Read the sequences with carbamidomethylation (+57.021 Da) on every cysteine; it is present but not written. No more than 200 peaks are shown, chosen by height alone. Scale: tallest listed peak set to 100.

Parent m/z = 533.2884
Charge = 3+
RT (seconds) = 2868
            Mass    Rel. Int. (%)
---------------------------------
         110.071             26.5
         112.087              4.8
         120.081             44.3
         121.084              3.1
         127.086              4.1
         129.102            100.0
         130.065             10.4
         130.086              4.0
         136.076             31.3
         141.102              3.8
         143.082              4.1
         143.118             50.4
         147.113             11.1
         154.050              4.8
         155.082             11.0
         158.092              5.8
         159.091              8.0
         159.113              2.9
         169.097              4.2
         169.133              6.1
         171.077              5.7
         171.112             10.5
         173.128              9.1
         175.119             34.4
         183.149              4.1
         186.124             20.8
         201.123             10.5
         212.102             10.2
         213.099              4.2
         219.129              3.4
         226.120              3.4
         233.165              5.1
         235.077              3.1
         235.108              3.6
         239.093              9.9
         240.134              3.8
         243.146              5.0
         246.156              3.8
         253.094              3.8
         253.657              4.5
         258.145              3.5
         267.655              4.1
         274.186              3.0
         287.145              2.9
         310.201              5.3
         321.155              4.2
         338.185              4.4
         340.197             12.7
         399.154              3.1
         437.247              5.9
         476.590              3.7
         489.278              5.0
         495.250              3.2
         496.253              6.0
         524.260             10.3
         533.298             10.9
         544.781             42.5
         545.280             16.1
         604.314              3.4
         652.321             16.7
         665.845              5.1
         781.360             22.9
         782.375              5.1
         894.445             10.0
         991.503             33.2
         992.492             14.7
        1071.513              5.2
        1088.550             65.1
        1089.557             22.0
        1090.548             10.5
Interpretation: AVPGGKPPLEQWYR
Est. probability: 99%
Competing matches: none in contention
Molecular formula: C75H112N20O19 | Error: +1.3 ppm | Cleavages seen: 10 of 13 | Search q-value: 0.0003 | Source protein: tRNA delta(2)-isopentenylpyrophosphate transferase (HYPDE_29903, N0BBZ2) | Residues whose order the peaks leave open: A1-V2, G4-K6
Peaks accounted for: 175.12 [y1], 338.19 [y2], 524.26 [y3], 652.32 [y4], 781.36 [y5], 894.45 [y6], 991.50 [y7], 496.25 [y7++], 1088.55 [y8], 544.78 [y8++], 665.85 [y11++], 171.11 [b2], 158.09 [y1-NH3], 321.16 [y2-NH3], 1071.51 [y8-NH3], 143.12 [a2], 127.09 [int PG-CO], 155.08 [int PG], 186.12 [int GK], 212.10 [int PGG], 243.15 [int GGK], 340.20 [int PGGK], 437.25 [int PGGKP], 112.09 [imm R-NH3], 136.08 [imm Y], 159.09 [imm W], 545.28 [y8++ 13C], 1089.56 [y8 13C]

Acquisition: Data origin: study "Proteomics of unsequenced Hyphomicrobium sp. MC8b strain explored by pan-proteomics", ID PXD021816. Organism of origin: Hyphomicrobium sp. MC8b. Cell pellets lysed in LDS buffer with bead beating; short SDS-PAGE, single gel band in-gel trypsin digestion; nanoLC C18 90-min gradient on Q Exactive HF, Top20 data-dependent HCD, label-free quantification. Sample conditions: strain: MC8b; material: cells; medium: mineral minimal medium; time: exponential phase; genome: PRJEB40967. The proteins had been digested by trypsin. Recorded on Q Exactive HF.